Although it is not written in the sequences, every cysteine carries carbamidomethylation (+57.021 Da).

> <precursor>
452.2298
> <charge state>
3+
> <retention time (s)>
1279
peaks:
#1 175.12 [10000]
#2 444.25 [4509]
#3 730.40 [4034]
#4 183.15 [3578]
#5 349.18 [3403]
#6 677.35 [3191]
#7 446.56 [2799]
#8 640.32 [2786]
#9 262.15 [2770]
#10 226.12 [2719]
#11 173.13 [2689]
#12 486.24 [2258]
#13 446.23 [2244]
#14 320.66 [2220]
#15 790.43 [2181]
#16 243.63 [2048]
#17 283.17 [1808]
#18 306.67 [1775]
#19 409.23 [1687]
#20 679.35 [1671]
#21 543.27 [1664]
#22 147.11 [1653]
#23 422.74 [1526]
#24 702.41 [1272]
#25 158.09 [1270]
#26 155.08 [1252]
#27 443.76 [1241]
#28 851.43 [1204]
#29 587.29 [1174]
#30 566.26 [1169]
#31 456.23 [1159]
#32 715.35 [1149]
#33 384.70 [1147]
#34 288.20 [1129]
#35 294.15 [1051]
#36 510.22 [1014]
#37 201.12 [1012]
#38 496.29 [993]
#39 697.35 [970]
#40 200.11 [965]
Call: no peptide assigned
Neutral mass: 1353.668 Da

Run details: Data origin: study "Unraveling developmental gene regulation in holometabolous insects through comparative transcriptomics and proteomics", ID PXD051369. Sampled organism(s): Bombyx mori. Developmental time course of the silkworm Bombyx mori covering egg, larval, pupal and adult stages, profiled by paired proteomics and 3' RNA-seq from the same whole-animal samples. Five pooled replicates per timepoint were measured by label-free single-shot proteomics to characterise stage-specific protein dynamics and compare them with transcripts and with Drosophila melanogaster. Sample conditions: material: whole animal; time: pupa, day 3 post-pupation; stage: pupa. The protease used was trypsin. Tandem mass spectra were obtained on Orbitrap Exploris 480 by means of HCD fragmentation.